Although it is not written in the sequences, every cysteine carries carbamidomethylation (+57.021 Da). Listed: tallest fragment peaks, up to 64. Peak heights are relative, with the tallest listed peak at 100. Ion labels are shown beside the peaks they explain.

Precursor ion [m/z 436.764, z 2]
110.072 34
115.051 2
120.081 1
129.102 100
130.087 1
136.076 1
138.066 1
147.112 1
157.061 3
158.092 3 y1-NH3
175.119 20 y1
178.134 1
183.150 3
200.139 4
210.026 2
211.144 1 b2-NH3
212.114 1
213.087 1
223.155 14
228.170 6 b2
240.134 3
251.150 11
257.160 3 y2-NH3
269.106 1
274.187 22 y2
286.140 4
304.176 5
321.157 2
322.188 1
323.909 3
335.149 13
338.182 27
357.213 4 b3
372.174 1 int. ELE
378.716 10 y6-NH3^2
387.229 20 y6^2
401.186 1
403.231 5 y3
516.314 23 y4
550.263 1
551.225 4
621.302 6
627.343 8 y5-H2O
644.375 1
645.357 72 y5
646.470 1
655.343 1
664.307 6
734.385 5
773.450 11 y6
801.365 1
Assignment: VKELEVR (99%)
Mods: none | Backbone bonds with an ion: 6 of 6 | Order not shown by the fragments: none

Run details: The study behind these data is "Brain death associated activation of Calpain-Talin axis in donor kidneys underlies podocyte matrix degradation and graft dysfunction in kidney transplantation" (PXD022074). The sample was prepared from Homo sapiens. The protease used was trypsin. MS/MS acquired on Q Exactive HF.